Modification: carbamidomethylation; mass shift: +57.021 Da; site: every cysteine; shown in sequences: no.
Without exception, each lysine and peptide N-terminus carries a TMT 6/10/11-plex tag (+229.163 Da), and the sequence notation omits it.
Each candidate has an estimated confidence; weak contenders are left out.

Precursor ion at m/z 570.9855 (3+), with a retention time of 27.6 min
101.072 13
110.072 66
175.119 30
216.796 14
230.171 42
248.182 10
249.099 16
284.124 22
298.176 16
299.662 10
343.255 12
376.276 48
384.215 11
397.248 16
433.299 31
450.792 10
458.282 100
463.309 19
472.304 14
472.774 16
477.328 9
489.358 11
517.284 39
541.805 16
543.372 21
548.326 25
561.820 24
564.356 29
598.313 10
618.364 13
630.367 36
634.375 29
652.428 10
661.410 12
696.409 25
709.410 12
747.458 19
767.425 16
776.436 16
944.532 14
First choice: ATDLHPADIN[Deamidated]GK
Assignment confidence: almost certain
Monoisotopic mass: 1709.9354 Da; Share of listed intensity explained: 44%; Cleavages seen: 8 of 11; Order taken from the database: A1-D3, P6-A7
Fragment assignments: 110.072 = Imm-H | 230.171 = intact tag | 284.124 = internal-PAD | 376.276 = y1 | 384.215 = b5(2+) | 433.299 = y2 | 472.774 = y7(2+) | 517.284 = b3 | 548.326 = y3 | 630.367 = b4 | 661.410 = y4 | 767.425 = b5 | 776.436 = y5 | 944.532 = y7

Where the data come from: Taxonomy: Rattus norvegicus. The sample: material: adenohypophysis; multiplexed conditions: negative control and GnRH (gonadorelin) treated. Protein cleavage by trypsin. Instrument = Q Exactive HF; fragmentation = HCD.